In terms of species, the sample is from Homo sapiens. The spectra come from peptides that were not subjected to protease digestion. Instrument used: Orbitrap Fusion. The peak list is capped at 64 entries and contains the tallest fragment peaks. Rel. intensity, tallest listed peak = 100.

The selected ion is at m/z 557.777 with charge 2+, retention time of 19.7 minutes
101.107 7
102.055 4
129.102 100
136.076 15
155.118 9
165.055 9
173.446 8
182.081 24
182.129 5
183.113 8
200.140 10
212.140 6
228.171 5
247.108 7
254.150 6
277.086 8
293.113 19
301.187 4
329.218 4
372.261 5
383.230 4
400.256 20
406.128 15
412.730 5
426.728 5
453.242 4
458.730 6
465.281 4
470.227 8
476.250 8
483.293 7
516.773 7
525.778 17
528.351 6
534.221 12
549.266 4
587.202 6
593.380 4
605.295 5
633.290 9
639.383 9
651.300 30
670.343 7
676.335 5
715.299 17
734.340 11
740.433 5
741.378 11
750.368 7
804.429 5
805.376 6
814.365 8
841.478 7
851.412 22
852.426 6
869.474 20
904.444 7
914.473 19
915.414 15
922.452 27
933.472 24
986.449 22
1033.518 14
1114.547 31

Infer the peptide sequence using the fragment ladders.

The precursor is at m/z 557.777, its charge is 2+, and its neutral mass is 1113.539 Da.

With water plus a proton (19.018) as the starting point, the y ladder from the C-terminus reads:
y1 182.081: +163.063 = Y
y(n) 587.202: +405.121 = a gap, not read here
y(n) 715.299: +128.097 = K
y(n) 814.365: +99.066 = V
y(n) 915.414: +101.049 = T
y(n) 986.449: +71.035 = A
Delta (MH+ - last y): 128.10 = K

b series, read from the N-terminus, starting from a proton (1.007):
b2 200.140: +199.133 = possibly A + K (order not shown)
b3 301.187: +101.047 = T
b4 400.256: +99.069 = V
b5 528.351: +128.095 = K
b7 804.429: +276.078 = possibly E + M(+15.99) (order not shown)
b8 933.472: +129.043 = E
Delta mass, final b ion to full peptide (MH+ minus water): 163.06 = Y

Result: KATVK{276.078}EY, incomplete where a mass is shown.

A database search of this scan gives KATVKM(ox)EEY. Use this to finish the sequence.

The gap of 276.078 is M(ox)E, calculated 276.078.
The whole peptide comes to 1113.538 Da, against 1113.539 measured.

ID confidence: 0.99
Fragment ions: a1 at 101.11; Imm-E at 102.06; Imm-Y at 136.08; y1 at 182.08; b2-H2O at 182.13; b2-NH3 at 183.11; b2 at 200.14; y2-H2O at 293.11; b3 at 301.19; internal-TVK at 329.22; a4 at 372.26; b4-NH3 at 383.23; b4 at 400.26; internal-M(ox)EE at 406.13; b8-NH3(2+) at 458.73; p-CH4SO(2+) at 525.78; b5 at 528.35; internal-KM(ox)EE at 534.22; p-NH3(2+) at 549.27; y4 at 587.20; y5-CH4SO at 651.30; y5 at 715.30; b7-CH4SO at 740.43; y6-CH4SO at 750.37; b7 at 804.43; y6 at 814.37; y7-CH4SO at 851.41; b8-CH4SO at 869.47; y7 at 915.41; y8-CH4SO at 922.45; b8 at 933.47; y8 at 986.45; p at 1114.55